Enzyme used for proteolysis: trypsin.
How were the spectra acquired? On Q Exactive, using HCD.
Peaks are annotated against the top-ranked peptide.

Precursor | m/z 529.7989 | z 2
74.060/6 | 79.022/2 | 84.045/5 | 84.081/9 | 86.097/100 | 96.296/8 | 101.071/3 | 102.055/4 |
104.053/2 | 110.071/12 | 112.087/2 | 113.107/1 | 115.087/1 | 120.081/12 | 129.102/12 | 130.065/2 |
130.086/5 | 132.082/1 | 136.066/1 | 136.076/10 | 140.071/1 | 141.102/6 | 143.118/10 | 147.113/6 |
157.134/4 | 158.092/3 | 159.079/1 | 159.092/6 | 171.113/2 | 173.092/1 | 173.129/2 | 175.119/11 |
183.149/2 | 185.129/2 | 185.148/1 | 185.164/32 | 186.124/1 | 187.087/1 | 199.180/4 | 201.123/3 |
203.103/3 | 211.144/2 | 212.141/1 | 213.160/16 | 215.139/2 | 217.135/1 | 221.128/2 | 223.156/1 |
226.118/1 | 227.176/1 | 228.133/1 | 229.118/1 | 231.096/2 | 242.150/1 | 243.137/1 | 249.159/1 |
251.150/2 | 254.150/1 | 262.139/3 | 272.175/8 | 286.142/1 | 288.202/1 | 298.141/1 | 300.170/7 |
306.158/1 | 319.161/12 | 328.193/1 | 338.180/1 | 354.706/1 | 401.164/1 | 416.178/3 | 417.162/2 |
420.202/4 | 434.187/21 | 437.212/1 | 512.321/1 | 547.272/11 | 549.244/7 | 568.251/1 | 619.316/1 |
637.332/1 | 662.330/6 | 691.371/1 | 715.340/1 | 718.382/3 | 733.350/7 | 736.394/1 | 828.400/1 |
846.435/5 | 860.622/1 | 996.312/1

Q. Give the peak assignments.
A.
imm. K-17 84.081
imm. L/I 86.097
y1-18 129.102
y1-17 130.086
y1 147.113
imm. W 159.092
a2 185.164
IN(+0.98)-28 internal 201.123
b2 213.160
IN(+0.98) internal 229.118
y2 262.139
IW-28 internal 272.175
IN(+0.98)G internal 286.142
IW internal 300.170
y3 319.161
IN(+0.98)GD internal 401.164
y4-18 416.178
y4-17 417.162
y4 434.187
b4 512.321
y5 547.272
y6-18 715.340
y6 733.350
y7 846.435

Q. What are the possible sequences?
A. {"LVIWIN(+0.98)GDK": 0.99}

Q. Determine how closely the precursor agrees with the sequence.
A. The calculated value is m/z 529.7977, and the resulting error is +2.3 ppm.

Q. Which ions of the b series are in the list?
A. b2 and b4.